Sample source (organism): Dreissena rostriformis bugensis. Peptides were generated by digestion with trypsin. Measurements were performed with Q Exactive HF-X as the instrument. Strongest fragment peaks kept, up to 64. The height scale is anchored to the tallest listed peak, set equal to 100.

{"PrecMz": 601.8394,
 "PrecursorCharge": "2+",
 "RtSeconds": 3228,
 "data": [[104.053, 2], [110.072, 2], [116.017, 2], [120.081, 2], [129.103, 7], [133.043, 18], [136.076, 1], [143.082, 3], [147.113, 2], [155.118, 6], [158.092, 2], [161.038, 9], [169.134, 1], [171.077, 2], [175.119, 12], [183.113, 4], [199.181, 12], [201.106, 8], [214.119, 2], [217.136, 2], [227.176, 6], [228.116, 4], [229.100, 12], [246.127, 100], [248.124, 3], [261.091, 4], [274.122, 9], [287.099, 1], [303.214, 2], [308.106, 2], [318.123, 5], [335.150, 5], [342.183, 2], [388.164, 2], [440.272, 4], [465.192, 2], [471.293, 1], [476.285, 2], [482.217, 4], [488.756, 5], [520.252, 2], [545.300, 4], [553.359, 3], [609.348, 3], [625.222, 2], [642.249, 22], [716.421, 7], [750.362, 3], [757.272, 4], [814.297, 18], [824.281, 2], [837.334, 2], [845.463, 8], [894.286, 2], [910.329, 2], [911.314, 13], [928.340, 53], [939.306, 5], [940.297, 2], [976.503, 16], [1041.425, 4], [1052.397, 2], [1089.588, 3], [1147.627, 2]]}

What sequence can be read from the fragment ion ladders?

The neutral mass of the precursor (m/z 601.8394, 2+) is 1201.664 Da.

y series | from C-terminus | start H2O + H+ (19.018):
y1 175.119: +156.101 = R
y2 303.214: +128.095 = K
y3 440.272: +137.058 = H
y4 553.359: +113.087 = L/I
y5 716.421: +163.062 = Y
y6 845.463: +129.042 = E
y7 976.503: +131.040 = M
y8 1089.588: +113.085 = L/I
From the last y ion to the whole peptide (MH+): 113.08 = L/I

matched_peptide = ILMEYIHKR; calculated_mass = 1201.664 Da. The masses do not tell L from I, so that choice is not read from the ladders.

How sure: 0.99
Labelled peaks:
976.50 → y7
175.12 → y1
199.18 → a2
845.46 → y6
716.42 → y5
227.18 → b2
488.76 → y7++
545.30 → y8++
440.27 → y3
553.36 → y4
1089.59 → y8
104.05 → immonium M
110.07 → immonium H
303.21 → y2
158.09 → y1-NH3
136.08 → immonium Y